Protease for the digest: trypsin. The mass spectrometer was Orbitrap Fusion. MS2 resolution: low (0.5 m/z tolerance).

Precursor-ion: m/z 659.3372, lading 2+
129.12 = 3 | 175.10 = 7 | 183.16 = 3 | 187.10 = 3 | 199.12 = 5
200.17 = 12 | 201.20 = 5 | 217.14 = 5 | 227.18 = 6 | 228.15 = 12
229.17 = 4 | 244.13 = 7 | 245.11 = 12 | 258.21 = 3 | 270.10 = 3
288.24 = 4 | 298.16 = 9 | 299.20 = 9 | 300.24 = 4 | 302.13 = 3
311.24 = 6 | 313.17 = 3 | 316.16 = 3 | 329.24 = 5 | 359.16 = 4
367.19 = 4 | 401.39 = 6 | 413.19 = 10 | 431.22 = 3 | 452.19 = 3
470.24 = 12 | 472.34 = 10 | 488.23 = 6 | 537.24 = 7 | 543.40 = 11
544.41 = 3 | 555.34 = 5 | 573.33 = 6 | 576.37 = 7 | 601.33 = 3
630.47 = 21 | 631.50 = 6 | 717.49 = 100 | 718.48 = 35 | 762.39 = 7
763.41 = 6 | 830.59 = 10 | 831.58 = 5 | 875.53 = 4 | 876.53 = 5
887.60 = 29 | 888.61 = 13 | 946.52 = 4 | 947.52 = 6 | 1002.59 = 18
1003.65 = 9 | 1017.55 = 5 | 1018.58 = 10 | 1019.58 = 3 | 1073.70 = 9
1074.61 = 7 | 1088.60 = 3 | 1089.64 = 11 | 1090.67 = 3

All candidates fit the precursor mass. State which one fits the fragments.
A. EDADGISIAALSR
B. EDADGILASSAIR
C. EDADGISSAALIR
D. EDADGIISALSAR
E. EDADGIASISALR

C, EDADGISSAALIR. Matching b and y ions: 14 for A, 14 for B, 18 for C, 13 for D and 14 for E.

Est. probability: 99%
Marked peaks: 175.10 is y1; 217.14 is a2; 227.18 is b2-H2O; 245.11 is b2; 298.16 is b3-H2O; 316.16 is b3; 401.39 is y3; 413.19 is b4-H2O; 431.22 is b4; 470.24 is b5-H2O; 472.34 is y4; 488.23 is b5; 543.40 is y5; 544.41 is y5 isotope; 573.33 is a6; 601.33 is b6; 630.47 is y6; 631.50 is y6 isotope; 717.49 is y7; 718.48 is y7 isotope; 830.59 is y8; 831.58 is y8 isotope; 887.60 is y9; 888.61 is y9 isotope; 1002.59 is y10; 1003.65 is y10 isotope; 1073.70 is y11; 1074.61 is y11 isotope